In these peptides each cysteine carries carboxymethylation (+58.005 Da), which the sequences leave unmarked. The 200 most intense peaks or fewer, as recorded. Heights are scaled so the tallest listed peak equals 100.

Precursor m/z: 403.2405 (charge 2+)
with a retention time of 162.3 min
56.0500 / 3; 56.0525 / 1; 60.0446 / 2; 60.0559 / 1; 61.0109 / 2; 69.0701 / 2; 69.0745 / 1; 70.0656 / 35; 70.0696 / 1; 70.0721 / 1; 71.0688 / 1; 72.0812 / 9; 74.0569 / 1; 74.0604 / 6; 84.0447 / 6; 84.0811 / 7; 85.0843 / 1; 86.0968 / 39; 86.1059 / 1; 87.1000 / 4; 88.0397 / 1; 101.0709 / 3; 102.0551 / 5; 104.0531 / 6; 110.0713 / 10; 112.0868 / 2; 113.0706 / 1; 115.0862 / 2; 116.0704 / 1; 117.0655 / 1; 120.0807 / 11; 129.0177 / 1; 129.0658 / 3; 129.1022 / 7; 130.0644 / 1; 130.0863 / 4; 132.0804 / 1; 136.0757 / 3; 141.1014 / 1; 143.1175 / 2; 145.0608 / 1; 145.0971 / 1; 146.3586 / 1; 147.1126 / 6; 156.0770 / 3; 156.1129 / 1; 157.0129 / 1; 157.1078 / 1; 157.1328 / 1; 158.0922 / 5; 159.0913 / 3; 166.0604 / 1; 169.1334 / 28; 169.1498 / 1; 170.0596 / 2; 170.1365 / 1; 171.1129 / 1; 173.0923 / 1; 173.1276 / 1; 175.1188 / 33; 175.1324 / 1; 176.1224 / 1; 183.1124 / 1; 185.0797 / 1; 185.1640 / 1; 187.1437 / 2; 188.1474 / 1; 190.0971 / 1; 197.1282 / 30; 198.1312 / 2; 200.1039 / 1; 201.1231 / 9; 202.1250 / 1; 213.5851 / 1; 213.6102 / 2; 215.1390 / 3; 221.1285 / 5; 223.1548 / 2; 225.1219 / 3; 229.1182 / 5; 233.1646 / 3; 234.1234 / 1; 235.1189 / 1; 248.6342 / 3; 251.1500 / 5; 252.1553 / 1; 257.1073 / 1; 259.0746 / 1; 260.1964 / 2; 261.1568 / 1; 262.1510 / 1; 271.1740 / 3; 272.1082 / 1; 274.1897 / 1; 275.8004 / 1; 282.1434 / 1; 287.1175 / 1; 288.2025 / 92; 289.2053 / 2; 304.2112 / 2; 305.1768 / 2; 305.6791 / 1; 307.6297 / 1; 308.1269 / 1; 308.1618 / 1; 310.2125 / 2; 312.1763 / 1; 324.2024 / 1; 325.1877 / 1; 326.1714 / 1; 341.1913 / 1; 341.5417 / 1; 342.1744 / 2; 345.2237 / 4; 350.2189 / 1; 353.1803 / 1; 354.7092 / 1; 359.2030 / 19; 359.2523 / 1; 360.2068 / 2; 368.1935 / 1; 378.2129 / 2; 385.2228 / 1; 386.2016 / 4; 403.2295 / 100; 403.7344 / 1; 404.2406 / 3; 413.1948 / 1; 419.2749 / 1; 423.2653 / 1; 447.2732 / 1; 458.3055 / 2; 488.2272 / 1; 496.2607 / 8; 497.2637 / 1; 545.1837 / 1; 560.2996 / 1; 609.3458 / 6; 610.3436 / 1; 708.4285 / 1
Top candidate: PVLHPSR
Probability correct: 0.90
Mods: none
Calculated mass: 804.4606 Da
Mass error: +7.2 ppm
Bonds covered: 6 of 6
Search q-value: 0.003
Observed mass: 804.466 Da
Residues the ladder does not order: none
Peaks accounted for: 86.0968 -> immonium L/I | 70.0656 -> immonium P | 175.1188 -> y1 | 197.1282 -> b2 | 169.1334 -> a2 | 359.2030 -> y3 | 110.0713 -> immonium H | 72.0812 -> immonium V | 496.2607 -> y4 | 609.3458 -> y5 | 251.1500 -> internal LH | 158.0922 -> y1-NH3 | 87.1000 -> immonium L/I isotope | 248.6342 -> y4++ | 310.2125 -> b3 | 223.1548 -> internal LH-CO | 305.1768 -> y5++ | 198.1312 -> b2 isotope | 112.0868 -> immonium R-NH3 | 60.0446 -> immonium S | 360.2068 -> y3 isotope | 342.1744 -> y3-NH3 | 497.2637 -> y4 isotope | 419.2749 -> a4 | 170.1365 -> a2 isotope | 176.1224 -> y1 isotope | 235.1189 -> internal HP | 262.1510 -> y2 | 447.2732 -> b4 | 354.7092 -> y6++ | 610.3436 -> y5 isotope | 350.2189 -> internal VLH | 157.1078 -> y1-H2O | 71.0688 -> immonium P isotope | 341.1913 -> y3-H2O | 305.6791 -> y5++ isotope | 252.1553 -> internal LH isotope

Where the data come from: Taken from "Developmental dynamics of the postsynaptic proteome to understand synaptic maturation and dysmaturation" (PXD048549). Species listed for the study: Callithrix jacchus and Mus musculus. Conditions of this sample: health: normal; time: adult; extract: postsynaptic density fraction. Digested with trypsin. Spectra were recorded on Q Exactive HF-X using HCD fragmentation.